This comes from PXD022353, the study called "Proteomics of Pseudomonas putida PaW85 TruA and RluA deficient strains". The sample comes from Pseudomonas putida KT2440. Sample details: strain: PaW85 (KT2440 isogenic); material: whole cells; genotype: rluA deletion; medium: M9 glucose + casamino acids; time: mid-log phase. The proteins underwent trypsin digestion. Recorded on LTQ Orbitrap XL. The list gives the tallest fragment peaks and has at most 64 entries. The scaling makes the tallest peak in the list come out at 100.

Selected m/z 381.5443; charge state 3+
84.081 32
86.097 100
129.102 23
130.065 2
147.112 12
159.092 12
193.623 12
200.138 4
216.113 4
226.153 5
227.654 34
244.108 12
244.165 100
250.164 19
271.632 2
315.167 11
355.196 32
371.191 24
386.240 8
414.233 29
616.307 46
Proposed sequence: AKDVLGWEPK - confident, 99%
Mods: none; Chemical formula: C53H83N13O15; Theoretical neutral mass: 1141.6132 Da; Mass error: -1.8 ppm; Share of listed intensity explained: 82%; Backbone bonds with an ion: 6 of 9; Protein match: GDP-mannose 4,6-dehydratase (gmd, Q88LX8); Neutral mass: 1141.611 Da; Residues whose order the peaks leave open: A1-K2, G6-E8
Explained peaks:
- 84.081: K-NH3 immonium
- 86.097: L/I immonium
- 129.102: y(1)-H2O
- 147.112: y(1)
- 159.092: W immonium
- 200.138: b(2)
- 216.113: internal-GW-CO
- 226.153: y(2)-H2O
- 244.108: internal-GW
- 244.165: y(2)
- 271.632: y(4)-NH3(2+)
- 315.167: b(3)
- 355.196: y(3)-H2O
- 386.240: a(4)
- 414.233: b(4)
- 616.307: y(5)